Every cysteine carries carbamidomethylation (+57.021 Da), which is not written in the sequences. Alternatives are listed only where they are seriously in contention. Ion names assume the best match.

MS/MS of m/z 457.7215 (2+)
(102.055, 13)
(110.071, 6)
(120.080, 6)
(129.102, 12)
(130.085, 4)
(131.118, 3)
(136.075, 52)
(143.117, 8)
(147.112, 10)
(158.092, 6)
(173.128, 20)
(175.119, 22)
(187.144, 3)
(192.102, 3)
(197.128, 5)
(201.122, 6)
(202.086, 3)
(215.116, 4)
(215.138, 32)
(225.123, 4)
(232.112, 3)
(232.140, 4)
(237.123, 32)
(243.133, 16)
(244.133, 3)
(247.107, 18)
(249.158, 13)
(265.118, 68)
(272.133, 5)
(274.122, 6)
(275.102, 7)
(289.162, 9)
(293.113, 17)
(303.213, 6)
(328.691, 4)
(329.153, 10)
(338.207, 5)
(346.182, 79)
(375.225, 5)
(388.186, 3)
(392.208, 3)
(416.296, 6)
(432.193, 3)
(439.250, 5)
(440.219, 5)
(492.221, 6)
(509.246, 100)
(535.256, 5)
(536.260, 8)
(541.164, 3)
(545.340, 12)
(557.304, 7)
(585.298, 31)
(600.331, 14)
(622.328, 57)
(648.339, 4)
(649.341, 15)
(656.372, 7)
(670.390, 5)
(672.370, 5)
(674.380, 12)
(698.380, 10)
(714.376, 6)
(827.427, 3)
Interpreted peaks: y5 (509.25), y4 (346.18), a2 (265.12), y6 (622.33), imm(Y) (136.08), y1 (175.12), b2 (293.11), a1 (102.06), y4-NH3 (329.15), y3 (289.16), b2-H2O (275.10), y1-NH3 (158.09), y5-NH3 (492.22), int(YLY) (440.22), y3-NH3 (272.13), y2-NH3 (215.12), y2 (232.14), b3-H2O (388.19)
Possible sequences:
#1 EYLYGGGR, 0.99
Mods: none | Mass error: -1.0 ppm | Explained intensity: 54% | Backbone bonds with an ion: 6 of 7 | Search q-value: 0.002 | Order taken from the database: E1-Y2

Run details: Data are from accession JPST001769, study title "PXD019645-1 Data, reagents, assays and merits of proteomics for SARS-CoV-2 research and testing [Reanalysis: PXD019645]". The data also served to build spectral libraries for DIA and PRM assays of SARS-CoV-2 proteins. Proteins were digested with trypsin. Which instrument? Orbitrap Fusion Lumos.